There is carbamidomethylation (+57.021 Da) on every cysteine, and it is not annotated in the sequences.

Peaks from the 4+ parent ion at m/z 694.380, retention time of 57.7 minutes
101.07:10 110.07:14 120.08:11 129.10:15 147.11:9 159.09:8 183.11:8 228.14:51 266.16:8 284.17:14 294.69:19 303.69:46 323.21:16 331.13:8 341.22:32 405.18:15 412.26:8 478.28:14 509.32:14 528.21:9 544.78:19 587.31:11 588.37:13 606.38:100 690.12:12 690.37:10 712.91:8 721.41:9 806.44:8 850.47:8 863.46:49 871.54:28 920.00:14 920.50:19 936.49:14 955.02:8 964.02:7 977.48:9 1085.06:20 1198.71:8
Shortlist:
1. LNLLAHSRPPVPEWDISQDPPKHK (confidence 99%)
Bonds covered: 11 of 23; From protein: Nucleolar protein 6 (NOL6, Q9H6R4); Position in protein: 522-545; Taxon: Homo sapiens; Measured neutral mass: 2773.491 Da; Order taken from the database: L1-N2, L4-V11, P12-E13, W14-D15, S17-Q18, P21-K22
Explained peaks: y5 = 606.38, b2 = 228.14, b15++ = 863.46, y5++ = 303.69, b3 = 341.22, b19++ = 1085.06, b16++ isotope = 920.50, b3-H2O = 323.21, y1-H2O = 129.10, y8 = 936.49, H immonium = 110.07, b16++ = 920.00, y4 = 509.32, y2 = 284.17, p-NH3++++ = 690.12, p-NH3++++ isotope = 690.37, Q immonium = 101.07, y1 = 147.11, y6 = 721.41, PEWD internal = 528.21, b11 = 1198.71, b13++ = 712.91, y2-H2O = 266.16, NLLA internal = 412.26, W immonium = 159.09, SQD internal = 331.13

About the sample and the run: The biological material was derived from Homo sapiens. The sample: extract: whole proteome; method: triplex SILAC (light/medium/heavy), basic reversed-phase fractionation, Q Exactive; silac mix: light DMSO, medium lenalidomide 1 uM, heavy lenalidomide 10 uM; fraction: 20. The digesting enzyme was trypsin. Which fragmentation method? HCD.